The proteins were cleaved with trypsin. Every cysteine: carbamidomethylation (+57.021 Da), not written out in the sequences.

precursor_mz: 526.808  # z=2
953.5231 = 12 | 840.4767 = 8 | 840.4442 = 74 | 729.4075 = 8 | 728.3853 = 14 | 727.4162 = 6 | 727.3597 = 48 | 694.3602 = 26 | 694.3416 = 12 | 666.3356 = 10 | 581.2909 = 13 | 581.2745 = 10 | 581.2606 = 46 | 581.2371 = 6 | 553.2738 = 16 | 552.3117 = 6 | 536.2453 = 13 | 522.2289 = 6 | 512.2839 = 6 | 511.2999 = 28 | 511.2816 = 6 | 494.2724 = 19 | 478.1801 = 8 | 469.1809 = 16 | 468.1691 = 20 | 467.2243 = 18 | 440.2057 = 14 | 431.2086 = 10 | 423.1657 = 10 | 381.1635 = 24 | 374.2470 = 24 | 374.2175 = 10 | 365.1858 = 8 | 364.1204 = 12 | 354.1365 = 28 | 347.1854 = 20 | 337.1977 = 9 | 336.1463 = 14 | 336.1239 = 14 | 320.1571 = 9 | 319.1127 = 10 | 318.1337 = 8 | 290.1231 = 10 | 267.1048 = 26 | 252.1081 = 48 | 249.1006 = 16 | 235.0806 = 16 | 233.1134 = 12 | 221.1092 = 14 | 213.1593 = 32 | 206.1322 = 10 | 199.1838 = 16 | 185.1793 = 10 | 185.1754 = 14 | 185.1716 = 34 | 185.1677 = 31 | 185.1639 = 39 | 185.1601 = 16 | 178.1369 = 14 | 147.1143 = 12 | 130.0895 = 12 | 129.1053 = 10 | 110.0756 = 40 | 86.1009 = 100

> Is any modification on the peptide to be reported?
No.

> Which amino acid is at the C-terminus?
K = lysine.

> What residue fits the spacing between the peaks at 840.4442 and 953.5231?
The spacing comes out at 113.0789. That corresponds to leucine or isoleucine (L/I), residue mass 113.0841.

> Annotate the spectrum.
147.1143: y1, 374.2470: y3, 511.2999: y4, 727.3597: y6, 840.4442: y7, 953.5231: y8, 213.1593: b2, 494.2724: y4-NH3, 185.1639: a2, 467.2243: internal-LSEH

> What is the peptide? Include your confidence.
VLLSEHNIK
Confidence: 0.99
Not ruled out: none close

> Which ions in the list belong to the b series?
b2.